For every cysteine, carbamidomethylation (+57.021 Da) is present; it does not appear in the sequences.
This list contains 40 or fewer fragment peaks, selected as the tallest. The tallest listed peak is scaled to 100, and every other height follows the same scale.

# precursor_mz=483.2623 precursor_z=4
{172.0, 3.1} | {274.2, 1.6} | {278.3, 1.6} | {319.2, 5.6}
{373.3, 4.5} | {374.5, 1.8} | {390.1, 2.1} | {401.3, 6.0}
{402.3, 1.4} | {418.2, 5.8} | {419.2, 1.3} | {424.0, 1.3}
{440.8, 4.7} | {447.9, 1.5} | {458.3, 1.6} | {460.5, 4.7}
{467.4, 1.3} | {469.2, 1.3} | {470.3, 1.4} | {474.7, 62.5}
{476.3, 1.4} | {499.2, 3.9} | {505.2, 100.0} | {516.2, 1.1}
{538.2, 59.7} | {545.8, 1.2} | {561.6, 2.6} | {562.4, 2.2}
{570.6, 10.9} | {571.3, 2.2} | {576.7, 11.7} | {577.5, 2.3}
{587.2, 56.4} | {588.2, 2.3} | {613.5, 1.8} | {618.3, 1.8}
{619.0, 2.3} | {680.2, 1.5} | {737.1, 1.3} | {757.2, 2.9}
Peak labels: y13²⁺ = 757.2 | y13³⁺ = 505.2 | y14³⁺ +V = 538.2 | y15³⁺ +F = 587.2 | b2 +GN = 172.0 | b3 +F = 319.2 | b4 +V = 418.2 | b4-NH3 = 401.3 | b4-NH3 iso1 = 402.3 | b4 iso1 = 419.2
Proposed peptide: GNFVGPTILHYVKPEMK
Probability: 0.98
Chemical formula: C90H140N22O23S; Precursor mass error: +1.0 ppm; Intensity explained: 63%; Bonds covered: 3 of 16; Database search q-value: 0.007; Order not fixed by the main ion series: G1-N2, G5-K17

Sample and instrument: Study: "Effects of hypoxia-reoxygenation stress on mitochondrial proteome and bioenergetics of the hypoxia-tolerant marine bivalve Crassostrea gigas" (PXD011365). Derived from Magallana gigas. Conditions of this sample: material: gill mitochondria; extract: phosphoprotein-enriched mitochondrial proteins. The protein sample was treated with trypsin for digestion. MS2 resolution: low (0.5 m/z tolerance).